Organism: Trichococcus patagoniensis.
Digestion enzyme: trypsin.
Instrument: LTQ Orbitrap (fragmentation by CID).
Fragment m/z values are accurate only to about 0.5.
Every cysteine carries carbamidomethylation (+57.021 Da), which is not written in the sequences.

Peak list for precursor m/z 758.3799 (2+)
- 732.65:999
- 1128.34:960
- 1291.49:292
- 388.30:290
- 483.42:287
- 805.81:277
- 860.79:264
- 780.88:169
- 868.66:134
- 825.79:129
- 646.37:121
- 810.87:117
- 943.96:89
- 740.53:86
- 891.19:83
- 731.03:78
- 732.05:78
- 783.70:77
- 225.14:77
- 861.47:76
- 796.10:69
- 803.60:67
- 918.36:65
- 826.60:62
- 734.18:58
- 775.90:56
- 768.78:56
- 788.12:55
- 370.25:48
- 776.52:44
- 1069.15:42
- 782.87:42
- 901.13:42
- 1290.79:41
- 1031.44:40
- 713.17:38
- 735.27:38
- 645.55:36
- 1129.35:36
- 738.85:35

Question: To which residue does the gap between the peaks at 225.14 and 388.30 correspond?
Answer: Gap of 163.16 observed, consistent with residue mass 163.06 for tyrosine (Y).

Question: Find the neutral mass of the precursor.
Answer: Applying (m/z − 1.00728) × 2 yields 1514.745 Da.

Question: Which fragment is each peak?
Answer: 225.14 b2 | 370.25 b3-H2O | 388.30 b3 | 646.37 y11²⁺ | 713.17 b6 | 803.60 y7 | 918.36 y8 | 1031.44 y9 | 1128.34 y10 | 1129.35 y10 iso1 | 1291.49 y11

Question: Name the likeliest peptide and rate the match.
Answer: {"SHYPIDENIAQTK": "very strong, 99%"}

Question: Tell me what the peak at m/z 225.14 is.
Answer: m/z 225.14, ion b2, the first 2 residues (SH), charge 1+.

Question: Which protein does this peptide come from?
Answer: Fructose-bisphosphate aldolase (C8U37_11733, A0A2T5IF45), residues 110 to 122.

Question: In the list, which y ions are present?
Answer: y7, y8, y9, y10 and y11.